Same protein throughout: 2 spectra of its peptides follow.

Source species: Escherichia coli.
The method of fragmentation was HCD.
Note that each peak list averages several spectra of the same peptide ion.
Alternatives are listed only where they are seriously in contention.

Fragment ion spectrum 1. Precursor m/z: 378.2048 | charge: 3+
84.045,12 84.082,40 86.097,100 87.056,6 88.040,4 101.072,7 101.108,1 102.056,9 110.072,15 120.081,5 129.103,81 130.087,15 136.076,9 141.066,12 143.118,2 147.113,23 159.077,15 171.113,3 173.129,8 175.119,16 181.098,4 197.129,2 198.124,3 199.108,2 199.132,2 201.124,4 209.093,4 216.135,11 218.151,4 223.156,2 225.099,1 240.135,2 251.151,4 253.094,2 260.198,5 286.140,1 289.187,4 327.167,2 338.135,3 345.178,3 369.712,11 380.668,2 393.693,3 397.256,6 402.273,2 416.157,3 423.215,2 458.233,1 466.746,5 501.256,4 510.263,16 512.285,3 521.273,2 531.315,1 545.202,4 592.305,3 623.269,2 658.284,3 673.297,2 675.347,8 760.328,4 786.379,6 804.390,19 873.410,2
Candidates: {"LSKEYDHIK": 0.99}
Ion assignments: 86.097 Imm-L/I | 129.103 y1-H2O | 84.082 Imm-K-NH3 | 147.113 y1 | 804.390 y6 | 510.263 y8++ | 110.072 Imm-H | 130.087 y1-NH3 | 84.045 Imm-E-H2O | 216.135 SK internal | 102.056 Imm-E | 136.076 Imm-Y | 675.347 y5 | 173.129 a2 | 397.256 y3 | 786.379 y6-H2O | 466.746 y7++ | 260.198 y2 | 501.256 y8-H2O++ | 88.040 Imm-D | 251.151 HI internal | 545.202 EYDH internal | 201.124 b2 | 345.178 SKE internal | 393.693 y6-H2O++ | 512.285 y4 | 198.124 SK-H2O internal | 416.157 YDH internal | 223.156 HI-CO internal | 253.094 DH internal | 327.167 SKE-H2O internal | 873.410 b7 | 199.132 y3++ | 101.108 Imm-K | 458.233 y7-NH3++ | 225.099 DH-CO internal

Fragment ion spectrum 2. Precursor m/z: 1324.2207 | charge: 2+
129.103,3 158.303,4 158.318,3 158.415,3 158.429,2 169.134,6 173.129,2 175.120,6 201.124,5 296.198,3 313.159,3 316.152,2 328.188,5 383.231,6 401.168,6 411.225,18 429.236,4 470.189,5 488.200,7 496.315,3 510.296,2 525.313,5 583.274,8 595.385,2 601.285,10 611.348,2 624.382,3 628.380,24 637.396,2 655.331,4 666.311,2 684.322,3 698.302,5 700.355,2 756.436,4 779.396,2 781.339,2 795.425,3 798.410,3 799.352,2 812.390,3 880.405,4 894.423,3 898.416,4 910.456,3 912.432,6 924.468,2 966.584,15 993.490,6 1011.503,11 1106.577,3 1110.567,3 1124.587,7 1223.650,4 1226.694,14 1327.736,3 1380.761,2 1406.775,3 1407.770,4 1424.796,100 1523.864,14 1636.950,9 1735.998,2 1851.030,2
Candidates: {"LSLDGDPVDVLVPTPYPLQPGSVIR": 0.99}
Ion assignments: 1424.796 y13 | 628.380 y6 | 411.225 b4-H2O | 966.584 y9 | 1523.864 y14 | 1226.694 y11 | 1011.503 b10 | 601.285 b6 | 1636.950 y15 | 583.274 b6-H2O | 1124.587 b11 | 993.490 b10-H2O | 401.168 LDGD internal | 175.120 y1 | 912.432 b9 | 328.188 DVL internal | 201.124 b2 | 1407.770 y13-NH3 | 1223.650 b12 | 429.236 b4 | 756.436 y7 | 1406.775 y13-H2O | 1106.577 b11-H2O | 894.423 b9-H2O | 296.198 b3-H2O | 1327.736 y12 | 173.129 a2 | 611.348 y6-NH3 | 779.396 b8-H2O | 1851.030 y17 | 316.152 SLD internal

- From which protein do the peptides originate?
  Inorganic pyrophosphatase (ppa, P0A7A9).

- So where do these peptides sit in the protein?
  LSLDGDPVDVLVPTPYPLQPGSVIR (63-87), LSKEYDHIK (114-122).

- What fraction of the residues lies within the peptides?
  19% of the protein: 34 of 176 residues.